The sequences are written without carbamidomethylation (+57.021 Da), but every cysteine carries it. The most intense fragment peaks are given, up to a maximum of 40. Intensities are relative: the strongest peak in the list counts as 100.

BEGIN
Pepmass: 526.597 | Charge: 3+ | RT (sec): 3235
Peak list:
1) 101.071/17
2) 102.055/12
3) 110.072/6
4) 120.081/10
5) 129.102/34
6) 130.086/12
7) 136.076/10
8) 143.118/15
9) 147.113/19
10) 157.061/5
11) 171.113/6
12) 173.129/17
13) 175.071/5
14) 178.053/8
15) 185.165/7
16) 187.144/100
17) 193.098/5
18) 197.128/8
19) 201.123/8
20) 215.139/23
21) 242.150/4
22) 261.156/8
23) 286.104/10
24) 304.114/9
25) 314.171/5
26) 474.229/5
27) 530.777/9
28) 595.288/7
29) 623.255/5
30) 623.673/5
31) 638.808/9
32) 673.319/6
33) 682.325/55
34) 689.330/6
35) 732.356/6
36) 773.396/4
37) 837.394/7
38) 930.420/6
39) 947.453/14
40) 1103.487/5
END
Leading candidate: TLSSELSQARDENK
Confidence: confident
Mods: none; Formula: C63H108N20O27; Calculated monoisotopic mass: 1576.7693 Da; Share of listed intensity explained: 79%; Cleavages seen: 8 of 13; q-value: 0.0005; Protein: Ezrin (EZR, P15311); Organism: Homo sapiens; Precursor neutral mass: 1576.769 Da
Marked peaks: 147.11 is y1, 261.16 is y2, 732.36 is y6, 947.45 is y8, 474.23 is y8++, 530.78 is y9++, 595.29 is y10++, 638.81 is y11++, 682.33 is y12++, 215.14 is b2, 129.10 is y1-H2O, 130.09 is y1-NH3, 930.42 is y8-NH3, 673.32 is y12-H2O++, 197.13 is b2-H2O, 187.14 is a2, 157.06 is int SS-H2O, 173.13 is int LS-CO, 175.07 is int SS, 201.12 is int LS, 286.10 is int SSE-H2O, 304.11 is int SSE, 101.07 is imm(Q), 102.06 is imm(E)

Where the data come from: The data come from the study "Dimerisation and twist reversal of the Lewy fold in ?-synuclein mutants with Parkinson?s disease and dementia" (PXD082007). The sample material stems from Homo sapiens. Experimental condition: material: brain; extract: sarkosyl-insoluble fraction; method: label-free LC-MS/MS, Q Exactive Plus. Protease used: trypsin. The spectra were recorded with HCD fragmentation.